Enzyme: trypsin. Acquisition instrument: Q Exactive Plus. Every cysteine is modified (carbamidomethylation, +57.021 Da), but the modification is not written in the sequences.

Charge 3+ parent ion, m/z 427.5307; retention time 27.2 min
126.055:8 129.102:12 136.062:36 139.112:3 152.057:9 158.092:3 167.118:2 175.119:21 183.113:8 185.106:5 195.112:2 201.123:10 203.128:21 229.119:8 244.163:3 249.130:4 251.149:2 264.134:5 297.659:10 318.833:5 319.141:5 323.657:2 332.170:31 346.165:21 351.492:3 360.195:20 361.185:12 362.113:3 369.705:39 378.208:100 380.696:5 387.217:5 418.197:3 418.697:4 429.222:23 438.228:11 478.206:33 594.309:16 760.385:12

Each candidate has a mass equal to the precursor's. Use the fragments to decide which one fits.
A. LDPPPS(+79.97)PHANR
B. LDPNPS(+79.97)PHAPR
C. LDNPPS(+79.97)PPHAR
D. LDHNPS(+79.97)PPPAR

The answer is A, LDPPPS(+79.97)PHANR. b and y ion matches: 7 for A, 3 for B, 2 for C and 2 for D.

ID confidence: 99%
Peak assignments: y1-NH3 158.09, y1 175.12, a2 201.12, b2 229.12, y4^2 249.13, y5^2 297.66, y8^3 319.14, y6-H3PO4^2 332.17, y9^3 351.49, y3 360.20, PPS(+79.97) internal 362.11, y7-H3PO4^2 380.70, y8-H3PO4^2 429.22, y8^2 478.21, y5 594.31, y7-H3PO4 760.39